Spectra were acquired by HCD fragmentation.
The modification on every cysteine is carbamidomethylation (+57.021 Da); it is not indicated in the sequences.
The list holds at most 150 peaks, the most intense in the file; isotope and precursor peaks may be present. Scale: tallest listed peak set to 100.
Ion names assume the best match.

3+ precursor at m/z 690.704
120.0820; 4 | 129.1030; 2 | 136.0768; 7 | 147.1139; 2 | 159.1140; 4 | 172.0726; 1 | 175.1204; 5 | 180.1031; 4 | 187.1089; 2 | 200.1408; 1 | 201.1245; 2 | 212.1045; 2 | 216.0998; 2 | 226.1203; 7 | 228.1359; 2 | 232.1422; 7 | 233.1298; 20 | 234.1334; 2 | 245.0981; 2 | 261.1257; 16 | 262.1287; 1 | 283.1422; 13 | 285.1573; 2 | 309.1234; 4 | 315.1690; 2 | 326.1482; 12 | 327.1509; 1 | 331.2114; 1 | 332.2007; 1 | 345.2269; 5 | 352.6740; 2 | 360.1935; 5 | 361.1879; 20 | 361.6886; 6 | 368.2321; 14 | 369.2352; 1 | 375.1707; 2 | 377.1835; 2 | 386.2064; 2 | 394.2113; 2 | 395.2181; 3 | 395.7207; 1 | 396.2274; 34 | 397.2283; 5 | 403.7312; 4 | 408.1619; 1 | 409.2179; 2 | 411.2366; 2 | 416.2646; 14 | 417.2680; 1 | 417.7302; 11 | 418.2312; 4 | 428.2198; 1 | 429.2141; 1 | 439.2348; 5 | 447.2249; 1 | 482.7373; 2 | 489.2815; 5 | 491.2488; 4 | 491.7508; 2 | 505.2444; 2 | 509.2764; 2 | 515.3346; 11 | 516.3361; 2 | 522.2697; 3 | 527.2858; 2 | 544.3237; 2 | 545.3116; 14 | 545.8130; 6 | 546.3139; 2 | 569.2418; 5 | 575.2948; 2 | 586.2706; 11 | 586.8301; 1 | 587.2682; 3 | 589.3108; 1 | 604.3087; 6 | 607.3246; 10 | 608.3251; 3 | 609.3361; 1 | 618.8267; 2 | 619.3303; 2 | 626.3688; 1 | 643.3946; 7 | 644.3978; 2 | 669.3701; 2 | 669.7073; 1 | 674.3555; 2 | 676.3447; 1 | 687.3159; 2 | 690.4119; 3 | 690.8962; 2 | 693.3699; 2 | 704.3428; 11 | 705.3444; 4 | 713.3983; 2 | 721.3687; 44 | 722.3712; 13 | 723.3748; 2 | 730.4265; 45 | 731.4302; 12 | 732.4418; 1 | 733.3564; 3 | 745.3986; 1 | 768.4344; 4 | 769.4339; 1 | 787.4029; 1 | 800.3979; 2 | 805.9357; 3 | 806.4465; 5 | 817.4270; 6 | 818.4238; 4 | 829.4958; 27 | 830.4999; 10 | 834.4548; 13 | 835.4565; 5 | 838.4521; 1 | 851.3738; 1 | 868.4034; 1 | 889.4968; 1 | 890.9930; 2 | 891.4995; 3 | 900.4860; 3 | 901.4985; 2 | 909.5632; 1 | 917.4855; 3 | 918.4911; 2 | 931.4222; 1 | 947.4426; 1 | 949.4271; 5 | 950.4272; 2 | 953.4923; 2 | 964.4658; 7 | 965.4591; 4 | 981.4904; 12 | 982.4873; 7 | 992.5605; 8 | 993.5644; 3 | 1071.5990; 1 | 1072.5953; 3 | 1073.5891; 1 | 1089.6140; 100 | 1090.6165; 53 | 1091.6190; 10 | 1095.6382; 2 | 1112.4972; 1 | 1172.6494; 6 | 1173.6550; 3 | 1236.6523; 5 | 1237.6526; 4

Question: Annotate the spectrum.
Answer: 175.1204 is y1 +R | 232.1422 is y2 +G | 345.2269 is y3 +I | 416.2646 is y4 +A | 515.3346 is y5 +V | 643.3946 is y6 +Q | 730.4265 is y7 +S | 829.4958 is y8 +V | 992.5605 is y9 +Y | 1089.6140 is y10 +P | 545.3116 is y10++ | 1236.6523 is y11 +M[Oxidation] | 618.8267 is y11++ | 226.1203 is b2 +PQ | 283.1422 is b3 +G | 396.2274 is b4 +I | 607.3246 is b6 +PN | 721.3687 is b7 +N | 834.4548 is b8 +L | 981.4904 is b9 +M[Oxidation] | 626.3688 is y6-NH3 | 713.3983 is y7-NH3 | 1071.5990 is y10-H2O | 1072.5953 is y10-NH3 | 1172.6494 is y11-CH4SO | 586.8301 is y11-CH4SO++ | 589.3108 is b6-H2O | 704.3428 is b7-NH3 | 817.4270 is b8-NH3 | 917.4855 is b9-CH4SO | 964.4658 is b9-NH3 | 368.2321 is a4 | 693.3699 is a7 | 953.4923 is a9 | 669.3701 is parent-CH4SO+++ | 159.1140 is internal VS-CO | 187.1089 is internal VS | 200.1408 is internal NL-CO | 212.1045 is internal PN | 216.0998 is internal SQ | 228.1359 is internal NL | 233.1298 is internal PY-CO | 245.0981 is internal M[Oxidation]P | 261.1257 is internal PY | 315.1690 is internal VSQ | 326.1482 is internal PNN | 360.1935 is internal PYV | 375.1707 is internal NLM[Oxidation] | 386.2064 is internal SQVA | 408.1619 is internal M[Oxidation]PY | 439.2348 is internal IPNN | 447.2249 is internal PYVS | 586.2706 is internal PNNLM[Oxidation] | 674.3555 is internal PYVSQV | 136.0768 is imm Y | 234.1334 is internal PY-CO isotope | 262.1287 is internal PY isotope | 327.1509 is internal PNN isotope | 369.2352 is a4 isotope | 397.2283 is b4 isotope | 417.2680 is y4 isotope | 516.3361 is y5 isotope | 545.8130 is y10++ isotope | 546.3139 is y10++ 2nd isotope | 608.3251 is b6 isotope | 619.3303 is y11++ isotope | 644.3978 is y6 isotope | 669.7073 is parent-CH4SO+++ isotope | 705.3444 is b7-NH3 isotope | 722.3712 is b7 isotope | 723.3748 is b7 2nd isotope | 731.4302 is y7 isotope | 818.4238 is b8-NH3 isotope | 830.4999 is y8 isotope | 835.4565 is b8 isotope | 918.4911 is b9-CH4SO isotope | 982.4873 is b9 isotope | 993.5644 is y9 isotope | 1073.5891 is y10-NH3 isotope | 1090.6165 is y10 isotope | 1091.6190 is y10 2nd isotope | 1173.6550 is y11-CH4SO isotope | 1237.6526 is y11 isotope

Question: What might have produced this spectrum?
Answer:
1. PQGIPNNLM[Oxidation]PYVSQVAIGR [99%]

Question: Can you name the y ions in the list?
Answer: y1, y2, y3, y4, y5, y6, y7, y8, y9, y10 and y11.